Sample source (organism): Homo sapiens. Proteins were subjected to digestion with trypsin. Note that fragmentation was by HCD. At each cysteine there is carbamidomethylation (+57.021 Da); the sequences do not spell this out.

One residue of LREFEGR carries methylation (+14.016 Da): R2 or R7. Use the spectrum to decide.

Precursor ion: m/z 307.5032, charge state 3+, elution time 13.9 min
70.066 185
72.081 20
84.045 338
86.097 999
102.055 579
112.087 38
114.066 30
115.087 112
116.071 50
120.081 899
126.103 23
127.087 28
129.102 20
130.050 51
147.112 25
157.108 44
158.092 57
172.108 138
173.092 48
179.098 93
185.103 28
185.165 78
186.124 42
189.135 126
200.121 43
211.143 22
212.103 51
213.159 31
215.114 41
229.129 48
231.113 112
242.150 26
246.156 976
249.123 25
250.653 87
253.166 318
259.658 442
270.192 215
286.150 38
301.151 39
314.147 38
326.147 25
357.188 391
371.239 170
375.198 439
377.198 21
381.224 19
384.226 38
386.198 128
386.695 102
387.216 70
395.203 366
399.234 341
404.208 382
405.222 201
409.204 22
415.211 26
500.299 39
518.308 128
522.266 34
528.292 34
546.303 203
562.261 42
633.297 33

Ion evidence (y2 at 246.156, y3 at 375.198 and b3 at 399.234) fits R7, not R2. LREFEGR[Methyl], modified at R7.

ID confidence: confident
Fragment assignments: 86.097 [immonium L/I] | 246.156 [y2] | 120.081 [immonium F] | 102.055 [immonium E] | 375.198 [y3] | 357.188 [y3-H2O] | 404.208 [y6++] | 395.203 [y6-H2O++] | 399.234 [b3] | 84.045 [immonium E-H2O] | 253.166 [b2-NH3] | 270.192 [b2] | 546.303 [b4] | 371.239 [a3] | 172.108 [y1-NH3] | 518.308 [a4] | 189.135 [y1] | 179.098 [y3-H2O++] | 229.129 [y2-NH3] | 200.121 [b3++] | 562.261 [internal REFE] | 286.150 [internal RE] | 112.087 [immonium R-NH3] | 522.266 [y4] | 528.292 [b4-H2O] | 633.297 [y5-H2O] | 127.087 [b2-NH3++] | 381.224 [b3-H2O]